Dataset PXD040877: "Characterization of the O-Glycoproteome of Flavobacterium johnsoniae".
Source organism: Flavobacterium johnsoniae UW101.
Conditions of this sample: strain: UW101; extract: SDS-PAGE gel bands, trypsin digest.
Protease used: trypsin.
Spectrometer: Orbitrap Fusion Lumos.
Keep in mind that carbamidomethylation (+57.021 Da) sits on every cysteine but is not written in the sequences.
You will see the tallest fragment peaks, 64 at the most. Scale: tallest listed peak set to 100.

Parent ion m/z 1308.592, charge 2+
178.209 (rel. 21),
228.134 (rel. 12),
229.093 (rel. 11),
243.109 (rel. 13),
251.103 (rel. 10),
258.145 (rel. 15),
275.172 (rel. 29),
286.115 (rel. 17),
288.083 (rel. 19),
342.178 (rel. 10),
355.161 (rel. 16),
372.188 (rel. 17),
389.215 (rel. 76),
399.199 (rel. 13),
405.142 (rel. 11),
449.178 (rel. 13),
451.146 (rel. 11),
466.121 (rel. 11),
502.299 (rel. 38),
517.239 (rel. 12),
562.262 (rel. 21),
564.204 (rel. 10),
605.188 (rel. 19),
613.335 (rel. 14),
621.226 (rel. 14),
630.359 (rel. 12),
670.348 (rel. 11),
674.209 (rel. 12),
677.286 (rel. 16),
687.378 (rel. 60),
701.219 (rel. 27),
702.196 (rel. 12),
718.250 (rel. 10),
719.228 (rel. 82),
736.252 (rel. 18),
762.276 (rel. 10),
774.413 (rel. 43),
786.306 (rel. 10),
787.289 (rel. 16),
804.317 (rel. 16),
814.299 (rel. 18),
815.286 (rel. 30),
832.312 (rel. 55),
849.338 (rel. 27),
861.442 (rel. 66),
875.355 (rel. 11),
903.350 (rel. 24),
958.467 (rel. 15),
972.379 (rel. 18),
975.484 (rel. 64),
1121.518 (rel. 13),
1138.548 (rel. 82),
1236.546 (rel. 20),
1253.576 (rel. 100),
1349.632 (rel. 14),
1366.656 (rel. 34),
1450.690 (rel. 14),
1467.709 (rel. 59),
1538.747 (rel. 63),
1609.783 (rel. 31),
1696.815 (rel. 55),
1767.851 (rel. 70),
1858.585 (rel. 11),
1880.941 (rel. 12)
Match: GDDYGNNIASAATLDYNSSGQINQK (confidence 99%)
Chemical formula: C108H166N32O44; Share of listed intensity explained: 81%; Cleavages seen: 19 of 24; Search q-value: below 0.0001; Protein match: Predicted carbohydrate binding protein (Fjoh_4174, A5FC88); Residues: 361-385; Stretches of unproven order: G1-D3, G5-N7, Q24-K25
Peak assignments:
228.134: NI internal
229.093: NN internal
243.109: NQ internal
258.145: y2-17
275.172: y2
286.115: GNN internal
288.083: b3
342.178: NNI internal
372.188: y3-17
389.215: y3
399.199: GNNI internal
449.178: YGNN internal
451.146: b4
502.299: y4
605.188: b6-17
613.335: y5-17
630.359: y5
670.348: y6-17
687.378: y6
718.250: b7-18
719.228: b7-17
736.252: b7
774.413: y7
832.312: b8-17
849.338: b8
861.442: y8
903.350: b9-17
958.467: y9-17
975.484: y9
1121.518: y10-17
1138.548: y10
1236.546: y11-17
1253.576: y11
1349.632: y12-17
1366.656: y12
1450.690: y13-17
1467.709: y13
1538.747: y14
1609.783: y15
1696.815: y16
1767.851: y17
1880.941: y18